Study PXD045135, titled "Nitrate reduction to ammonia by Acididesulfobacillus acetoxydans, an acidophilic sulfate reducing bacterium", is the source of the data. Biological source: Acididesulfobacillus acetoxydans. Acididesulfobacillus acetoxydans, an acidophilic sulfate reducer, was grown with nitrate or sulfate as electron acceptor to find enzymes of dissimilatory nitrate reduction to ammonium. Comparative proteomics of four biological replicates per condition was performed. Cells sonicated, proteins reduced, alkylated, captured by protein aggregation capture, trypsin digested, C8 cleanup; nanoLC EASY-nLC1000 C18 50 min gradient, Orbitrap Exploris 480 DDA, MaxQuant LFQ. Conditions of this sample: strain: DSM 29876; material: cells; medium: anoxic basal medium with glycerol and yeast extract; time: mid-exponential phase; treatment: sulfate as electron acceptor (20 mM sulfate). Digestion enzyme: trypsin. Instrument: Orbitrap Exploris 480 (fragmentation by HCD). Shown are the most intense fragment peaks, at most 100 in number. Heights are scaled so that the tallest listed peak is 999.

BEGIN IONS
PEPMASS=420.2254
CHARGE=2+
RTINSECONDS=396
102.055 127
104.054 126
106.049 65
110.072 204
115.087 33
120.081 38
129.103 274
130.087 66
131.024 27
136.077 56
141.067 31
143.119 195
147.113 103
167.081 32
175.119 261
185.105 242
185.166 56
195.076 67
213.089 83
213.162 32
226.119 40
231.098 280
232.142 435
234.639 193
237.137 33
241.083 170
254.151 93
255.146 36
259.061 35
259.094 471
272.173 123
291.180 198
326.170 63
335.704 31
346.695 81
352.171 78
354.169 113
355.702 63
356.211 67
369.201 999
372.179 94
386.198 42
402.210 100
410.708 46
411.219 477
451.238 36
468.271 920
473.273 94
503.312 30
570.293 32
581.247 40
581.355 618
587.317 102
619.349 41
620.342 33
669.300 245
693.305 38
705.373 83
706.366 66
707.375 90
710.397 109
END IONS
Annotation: a1 = 102.06 | imm H = 110.07 | y1 = 175.12 | internal IV-28 = 185.17 | internal IV = 213.16 | a2 = 231.10 | y2 = 232.14 | y4^2+ = 234.64 | internal VH = 237.14 | b2-18 = 241.08 | b2 = 259.09 | y5^2+ = 291.18 | y6-18^2+ = 346.70 | y3-17 = 352.17 | b3-18 = 354.17 | y6^2+ = 355.70 | y3 = 369.20 | b3 = 372.18 | prec-18^2+ = 411.22 | y4 = 468.27 | y5 = 581.36 | y6 = 710.40
Ranking:
1) EEIVHGR - 99%
Mods: none
Chemical formula: C35H58N12O12
Intensity explained: 66%
Source protein: Flagellar Assembly Protein A N-terminal region domain-containing protein (DEACI_0234, A0A8S0WHV0)
Residues: 3-9
Taxon: Acididesulfobacillus acetoxydans
Measured neutral mass: 838.436 Da